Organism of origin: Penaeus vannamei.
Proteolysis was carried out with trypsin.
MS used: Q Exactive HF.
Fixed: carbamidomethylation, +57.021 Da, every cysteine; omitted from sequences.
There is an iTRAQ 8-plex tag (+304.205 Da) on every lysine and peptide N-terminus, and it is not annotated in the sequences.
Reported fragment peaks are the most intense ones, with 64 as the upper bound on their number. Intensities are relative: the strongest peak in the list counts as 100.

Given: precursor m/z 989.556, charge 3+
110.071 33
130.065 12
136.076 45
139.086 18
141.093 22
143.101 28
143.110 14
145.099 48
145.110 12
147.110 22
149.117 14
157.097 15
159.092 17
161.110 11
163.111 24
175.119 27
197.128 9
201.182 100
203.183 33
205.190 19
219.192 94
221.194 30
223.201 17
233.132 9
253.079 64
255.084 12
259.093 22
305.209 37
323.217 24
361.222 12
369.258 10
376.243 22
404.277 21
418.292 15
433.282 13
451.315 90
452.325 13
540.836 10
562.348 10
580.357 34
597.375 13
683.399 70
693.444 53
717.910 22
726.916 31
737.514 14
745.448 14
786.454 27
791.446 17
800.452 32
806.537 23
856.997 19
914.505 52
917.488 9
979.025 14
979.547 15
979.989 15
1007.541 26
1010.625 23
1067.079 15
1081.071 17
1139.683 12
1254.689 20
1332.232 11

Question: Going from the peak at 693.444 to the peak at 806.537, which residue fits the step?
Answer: Difference 113.093, in line with leucine or isoleucine (L/I) (residue mass 113.084).

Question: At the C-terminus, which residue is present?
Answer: Lysine, symbol K.

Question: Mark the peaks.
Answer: 369.258 -> b1(2+); 433.282 -> b2(2+); 451.315 -> y1; 540.836 -> b5(2+); 562.348 -> y2-18; 580.357 -> y2; 597.375 -> b6(2+); 683.399 -> b8(2+); 693.444 -> y3; 717.910 -> b9-18(2+); 726.916 -> b9(2+); 737.514 -> b1; 791.446 -> b10-18(2+); 800.452 -> b10(2+); 806.537 -> y4; 856.997 -> b11(2+); 914.505 -> b12(2+); 979.025 -> b13(2+); 1007.541 -> b14(2+); 1010.625 -> y6; 1081.071 -> b15(2+); 1254.689 -> y8

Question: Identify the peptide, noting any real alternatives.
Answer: KQGGTLGDSFLDEGFILEK (prob. 0.99)

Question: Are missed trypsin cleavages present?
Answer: 1, located after K1.

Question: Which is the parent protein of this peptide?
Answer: T-complex protein 1 subunit beta (F8ULE0), residues 204 to 222 (shared; other genes: 1).

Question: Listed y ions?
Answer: y1, y2, y3, y4, y6 and y8.

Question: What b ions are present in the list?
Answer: b1, b2, b5, b6, b8, b9, b10, b11, b12, b13, b14 and b15.